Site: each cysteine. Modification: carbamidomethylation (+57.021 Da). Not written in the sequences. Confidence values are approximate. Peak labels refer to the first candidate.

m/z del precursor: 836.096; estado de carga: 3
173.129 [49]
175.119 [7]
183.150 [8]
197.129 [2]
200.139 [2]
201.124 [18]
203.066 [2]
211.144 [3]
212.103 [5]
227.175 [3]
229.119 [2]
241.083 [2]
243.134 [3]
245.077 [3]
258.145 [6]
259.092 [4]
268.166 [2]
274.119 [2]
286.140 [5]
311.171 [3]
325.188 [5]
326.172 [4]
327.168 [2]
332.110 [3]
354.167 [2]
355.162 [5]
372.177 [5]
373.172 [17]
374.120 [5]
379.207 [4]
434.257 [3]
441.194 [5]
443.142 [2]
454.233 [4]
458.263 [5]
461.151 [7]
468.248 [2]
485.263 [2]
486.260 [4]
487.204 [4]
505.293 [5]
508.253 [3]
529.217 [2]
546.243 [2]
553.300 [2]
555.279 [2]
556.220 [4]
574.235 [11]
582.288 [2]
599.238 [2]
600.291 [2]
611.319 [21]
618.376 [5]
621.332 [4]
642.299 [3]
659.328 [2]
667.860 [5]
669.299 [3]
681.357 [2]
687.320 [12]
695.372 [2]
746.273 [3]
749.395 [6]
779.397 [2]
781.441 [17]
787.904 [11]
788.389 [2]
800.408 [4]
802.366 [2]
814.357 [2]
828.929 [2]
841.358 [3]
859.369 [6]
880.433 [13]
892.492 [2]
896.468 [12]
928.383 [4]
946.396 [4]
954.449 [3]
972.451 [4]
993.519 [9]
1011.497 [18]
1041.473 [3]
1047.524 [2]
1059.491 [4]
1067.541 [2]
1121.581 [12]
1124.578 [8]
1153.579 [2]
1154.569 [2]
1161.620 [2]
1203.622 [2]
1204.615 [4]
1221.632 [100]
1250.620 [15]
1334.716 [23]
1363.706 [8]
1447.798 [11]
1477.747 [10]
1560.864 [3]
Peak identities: 173.129: a2, 175.119: y1, 183.150: internal LP-CO, 201.124: b2, 203.066: internal SD, 211.144: internal LP, 227.175: internal LL, 229.119: internal DI, 241.083: internal EE-H2O, 243.134: internal EL, 245.077: internal DE, 258.145: b3, 259.092: internal EE, 286.140: internal LGD, 326.172: internal PID, 332.110: internal SDE, 354.167: internal EEL-H2O, 355.162: b4-H2O, 372.177: internal EEL, 373.172: b4, 374.120: internal DEE, 434.257: y3, 458.263: a5, 461.151: internal SDEE, 468.248: b5-H2O, 485.263: internal EELL, 486.260: b5, 487.204: internal DEEL, 505.293: y4, 555.279: b6-H2O, 611.319: y10^2, 618.376: y5, 667.860: y11^2, 781.441: y6, 896.468: y7, 928.383: b9-H2O, 946.396: b9, 1011.497: y8, 1041.473: b10-H2O, 1059.491: b10, 1124.578: y9, 1153.579: y20^2, 1154.569: b11-H2O, 1203.622: y10-H2O, 1204.615: y10-NH3, 1221.632: y10, 1334.716: y11, 1447.798: y12
Candidates:
  SLGDISDEELLLPIDDYLAMKR [99%]
Elemental formula: C110H180N26O38S; Matched intensity: 66%; Cleavages seen: 16 of 21; Observed mass: 2505.266 Da

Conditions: Sample species: Sus scrofa domesticus. Recorded for this sample: material: decellularized heart extracellular matrix hydrogel. Digest: trypsin. Instrument: Q Exactive HF (fragmentation by HCD).